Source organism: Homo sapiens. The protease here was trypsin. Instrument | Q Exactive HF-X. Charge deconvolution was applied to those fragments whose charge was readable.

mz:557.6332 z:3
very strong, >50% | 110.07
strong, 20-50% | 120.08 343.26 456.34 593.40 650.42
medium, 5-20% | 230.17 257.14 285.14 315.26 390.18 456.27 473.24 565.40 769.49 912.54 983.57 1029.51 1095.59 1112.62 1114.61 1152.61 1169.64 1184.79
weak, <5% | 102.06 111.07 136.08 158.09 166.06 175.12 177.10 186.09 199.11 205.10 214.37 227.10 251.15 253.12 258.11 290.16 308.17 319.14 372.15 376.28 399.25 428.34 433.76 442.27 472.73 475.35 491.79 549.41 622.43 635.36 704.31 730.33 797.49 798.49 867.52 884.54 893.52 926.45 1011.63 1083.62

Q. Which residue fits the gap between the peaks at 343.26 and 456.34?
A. The spacing of 113.08 matches leucine or isoleucine (L/I), whose residue mass is 113.08.

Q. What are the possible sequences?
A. (tmt)-LLHGFNAEGIHFS - 0.99

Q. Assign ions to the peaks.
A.
253.12 → y2 +FS
390.18 → y3 +H
343.26 → b1 +(tmt)-L
456.34 → b2 +L
593.40 → b3 +H
650.42 → b4 +G
797.49 → b5 +F
399.25 → b5(2+)
456.27 → b6(2+) +N
491.79 → b7(2+) +A
893.52 → b6-H2O
315.26 → a1
428.34 → a2
565.40 → a3
622.43 → a4
769.49 → a5
158.09 → NA-CO internal
177.10 → GF-CO internal
186.09 → NA internal
205.10 → GF internal
251.15 → LH internal
257.14 → HF-CO internal
258.11 → AEG internal
285.14 → HF internal
308.17 → LHG internal
319.14 → GFN internal
372.15 → NAEG internal
102.06 → Imm-E
110.07 → Imm-H
120.08 → Imm-F
230.17 → cleaved tag

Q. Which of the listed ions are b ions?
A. b1, b2, b3, b4, b5, b6 and b7.

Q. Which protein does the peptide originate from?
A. Dimethyladenosine transferase (DIMT1, Q9UNQ2), residues 301 to 313.

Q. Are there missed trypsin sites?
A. None.